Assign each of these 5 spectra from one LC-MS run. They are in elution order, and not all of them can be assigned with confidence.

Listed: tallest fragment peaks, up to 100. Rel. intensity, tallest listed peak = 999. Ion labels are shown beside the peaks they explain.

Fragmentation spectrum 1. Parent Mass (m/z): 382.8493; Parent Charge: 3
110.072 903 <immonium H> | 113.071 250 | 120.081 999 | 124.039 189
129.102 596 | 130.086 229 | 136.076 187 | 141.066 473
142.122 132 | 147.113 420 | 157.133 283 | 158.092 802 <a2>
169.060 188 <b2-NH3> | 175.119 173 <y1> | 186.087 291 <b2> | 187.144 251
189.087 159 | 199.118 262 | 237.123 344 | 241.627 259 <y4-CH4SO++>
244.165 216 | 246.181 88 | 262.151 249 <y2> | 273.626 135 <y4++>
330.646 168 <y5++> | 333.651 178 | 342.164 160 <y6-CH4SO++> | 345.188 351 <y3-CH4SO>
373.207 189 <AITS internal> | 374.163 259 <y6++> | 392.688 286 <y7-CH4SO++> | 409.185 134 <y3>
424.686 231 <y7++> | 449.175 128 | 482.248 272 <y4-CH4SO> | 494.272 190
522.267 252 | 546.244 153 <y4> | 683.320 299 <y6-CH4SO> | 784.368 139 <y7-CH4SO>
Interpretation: NAITSNHM[Oxidation]SR
Confidence: very high
Formula: C44H75N17O17S
Matched intensity: 49%
Bonds covered: 8 of 9
Protein match: Complement factor H (CFH, F6ZQ77)
Residues the ladder does not order: N1-A2

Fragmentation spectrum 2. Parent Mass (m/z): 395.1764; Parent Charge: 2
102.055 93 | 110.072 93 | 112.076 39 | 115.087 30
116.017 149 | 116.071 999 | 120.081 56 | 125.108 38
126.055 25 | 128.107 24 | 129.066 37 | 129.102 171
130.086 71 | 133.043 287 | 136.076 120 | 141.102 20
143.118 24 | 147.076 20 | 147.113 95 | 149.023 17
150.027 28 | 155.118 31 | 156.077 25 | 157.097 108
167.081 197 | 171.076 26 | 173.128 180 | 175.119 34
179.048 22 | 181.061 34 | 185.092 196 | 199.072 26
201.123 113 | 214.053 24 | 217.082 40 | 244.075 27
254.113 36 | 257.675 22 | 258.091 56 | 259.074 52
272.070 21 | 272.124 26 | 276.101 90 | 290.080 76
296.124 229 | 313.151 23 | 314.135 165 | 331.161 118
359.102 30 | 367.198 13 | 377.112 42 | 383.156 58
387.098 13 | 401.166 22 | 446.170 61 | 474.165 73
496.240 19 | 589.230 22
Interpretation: no confident match

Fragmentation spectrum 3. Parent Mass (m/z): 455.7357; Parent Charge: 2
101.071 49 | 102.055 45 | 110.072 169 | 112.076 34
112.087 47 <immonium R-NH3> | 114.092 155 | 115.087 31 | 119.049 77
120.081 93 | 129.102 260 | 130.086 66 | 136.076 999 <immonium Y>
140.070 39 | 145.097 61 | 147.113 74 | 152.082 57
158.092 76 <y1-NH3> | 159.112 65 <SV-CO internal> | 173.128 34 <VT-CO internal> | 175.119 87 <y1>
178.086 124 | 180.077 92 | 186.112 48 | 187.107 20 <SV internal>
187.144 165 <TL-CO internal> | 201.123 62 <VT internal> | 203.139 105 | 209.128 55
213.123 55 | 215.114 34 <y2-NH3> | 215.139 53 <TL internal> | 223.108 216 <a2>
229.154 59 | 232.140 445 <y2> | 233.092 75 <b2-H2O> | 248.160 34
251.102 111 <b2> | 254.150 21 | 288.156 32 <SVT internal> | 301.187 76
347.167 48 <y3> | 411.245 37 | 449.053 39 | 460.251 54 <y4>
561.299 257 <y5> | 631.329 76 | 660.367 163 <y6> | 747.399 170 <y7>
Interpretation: YSVTLDGR
Confidence: very high
Formula: C39H63N11O14
Matched intensity: 61%
Bonds covered: 7 of 7
Protein match: Biliverdin reductase B (BLVRB, F7D2D9)
Residues the ladder does not order: none

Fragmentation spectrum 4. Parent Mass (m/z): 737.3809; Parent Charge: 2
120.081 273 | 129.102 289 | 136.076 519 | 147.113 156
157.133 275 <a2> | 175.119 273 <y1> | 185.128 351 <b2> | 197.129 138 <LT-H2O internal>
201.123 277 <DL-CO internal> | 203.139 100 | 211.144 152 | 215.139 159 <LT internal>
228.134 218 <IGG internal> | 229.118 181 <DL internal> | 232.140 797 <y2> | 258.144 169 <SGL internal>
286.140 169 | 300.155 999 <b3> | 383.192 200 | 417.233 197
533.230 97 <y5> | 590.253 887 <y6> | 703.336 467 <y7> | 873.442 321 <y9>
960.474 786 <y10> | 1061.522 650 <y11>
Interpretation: IADLTSGLIGGEDGR
Confidence: very high
Formula: C61H104N18O24
Matched intensity: 77%
Bonds covered: 10 of 14
Protein match: Phosphatidylinositol-glycan-specific phospholipase D (GPLD1, A0A3Q2LG05)
Residues the ladder does not order: I1-A2, G7-L8, G11-D13

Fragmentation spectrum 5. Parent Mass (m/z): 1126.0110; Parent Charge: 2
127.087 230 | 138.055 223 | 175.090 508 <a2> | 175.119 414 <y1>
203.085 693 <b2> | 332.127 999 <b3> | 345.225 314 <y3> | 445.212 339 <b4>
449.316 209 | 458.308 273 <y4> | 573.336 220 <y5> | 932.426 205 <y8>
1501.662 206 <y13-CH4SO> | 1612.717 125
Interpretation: AMELLQEEDLM[Oxidation]DEDDIAVR
Confidence: high
Formula: C92H151N23O38S2
Matched intensity: 84%
Bonds covered: 8 of 18
Protein match: C4a anaphylatoxin (LOC100059239, A0A9L0R7H5)
Residues the ladder does not order: A1-M2, L5-M11, D12-D14, A17-V18

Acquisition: Sample organism: Equus caballus. Sample details: material: synovial fluid; extract: ProteoMiner depleted. Protein cleavage by trypsin. Instrument = Q Exactive.